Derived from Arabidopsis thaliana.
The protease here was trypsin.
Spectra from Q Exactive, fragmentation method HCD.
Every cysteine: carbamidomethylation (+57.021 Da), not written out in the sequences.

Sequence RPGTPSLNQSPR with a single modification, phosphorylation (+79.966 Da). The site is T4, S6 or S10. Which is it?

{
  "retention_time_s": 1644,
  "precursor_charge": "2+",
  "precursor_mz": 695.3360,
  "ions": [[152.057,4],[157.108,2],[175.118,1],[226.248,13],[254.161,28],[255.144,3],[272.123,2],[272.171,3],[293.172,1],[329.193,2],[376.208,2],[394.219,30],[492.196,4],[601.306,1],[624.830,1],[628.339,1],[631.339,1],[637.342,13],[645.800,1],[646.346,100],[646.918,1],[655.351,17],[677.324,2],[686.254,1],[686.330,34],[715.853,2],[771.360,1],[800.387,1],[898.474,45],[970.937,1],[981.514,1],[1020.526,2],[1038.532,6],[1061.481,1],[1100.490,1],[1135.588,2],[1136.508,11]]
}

The modification resides on T4; written in full, RPGT[Phospho]PSLNQSPR. The signal assigned to b4 at 492.196 and y8 at 898.474 is compatible with T4 and not with S6. Ion(s) b4 at 492.196, y5 at 601.306 and y8 at 898.474: match for T4, no match for S10.

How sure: 99%
Assignments:
157.11 → y1-18
175.12 → y1
254.16 → b2
255.14 → y2-17
272.17 → y2
293.17 → b3-18
394.22 → b4-98
492.20 → b4
601.31 → y5
646.35 → precursor-98^2
686.33 → precursor-18^2
771.36 → b7-18
898.47 → y8
981.51 → y9-98
1020.53 → b10-98
1038.53 → y10-98
1061.48 → y9-18
1100.49 → b10-18
1135.59 → y11-98
1136.51 → y10